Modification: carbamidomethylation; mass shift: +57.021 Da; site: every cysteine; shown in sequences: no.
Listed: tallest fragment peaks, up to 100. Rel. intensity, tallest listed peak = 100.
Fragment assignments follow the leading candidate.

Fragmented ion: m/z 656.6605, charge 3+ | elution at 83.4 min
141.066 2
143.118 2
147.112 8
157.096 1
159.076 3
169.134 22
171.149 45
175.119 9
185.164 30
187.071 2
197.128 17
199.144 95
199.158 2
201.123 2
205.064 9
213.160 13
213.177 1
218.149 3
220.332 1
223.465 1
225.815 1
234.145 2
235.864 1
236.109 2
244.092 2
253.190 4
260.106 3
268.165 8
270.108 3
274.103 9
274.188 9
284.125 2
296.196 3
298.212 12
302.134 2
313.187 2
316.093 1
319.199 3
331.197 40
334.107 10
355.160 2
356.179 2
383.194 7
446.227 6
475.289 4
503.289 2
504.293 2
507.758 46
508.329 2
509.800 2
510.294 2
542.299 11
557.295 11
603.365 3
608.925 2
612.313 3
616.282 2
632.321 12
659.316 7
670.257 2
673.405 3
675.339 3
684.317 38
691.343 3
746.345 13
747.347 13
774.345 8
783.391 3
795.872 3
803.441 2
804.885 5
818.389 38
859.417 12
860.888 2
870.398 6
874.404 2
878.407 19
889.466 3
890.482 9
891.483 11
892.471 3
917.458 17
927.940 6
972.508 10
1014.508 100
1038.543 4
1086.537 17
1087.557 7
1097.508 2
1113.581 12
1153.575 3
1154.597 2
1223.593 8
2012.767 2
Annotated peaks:
- 175.119: y1
- 274.188: y2
- 746.345: y6
- 859.417: y7
- 972.508: y8
- 1086.537: y9
- 1223.593: y10
- 612.313: y10++
- 691.343: y12++
- 878.407: y15++
- 927.940: y16++
- 213.160: b2
- 185.164: a2
Candidates:
1. IVMQDSAHNLLNNDEVR (prob. 99%)
Precursor error: +3.3 ppm; Bond coverage: 10 of 16; Source protein: Branched-chain amino acid transport system ATP-binding protein (livF, Q6MHZ5); Measured neutral mass: 1966.960 Da
Another precursor seems to contribute: VVVPVADSVDPSK, charge 2, m/z 656.36; its peaks: y1 147.112, b2 199.144, y2 234.145, b3 298.212, y3 331.197, y6 632.321, y7 747.347, y8 818.389, y9 917.458, y10 1014.508, y11 1113.581

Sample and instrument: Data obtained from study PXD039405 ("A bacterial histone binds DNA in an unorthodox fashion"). Experimental condition: organism: Bdellovibrio bacteriovorus; material: cells; extract: whole cell extract; method: Q Exactive, HCD, 120 min gradient. Protease for the digest: trypsin. Fragmentation = HCD.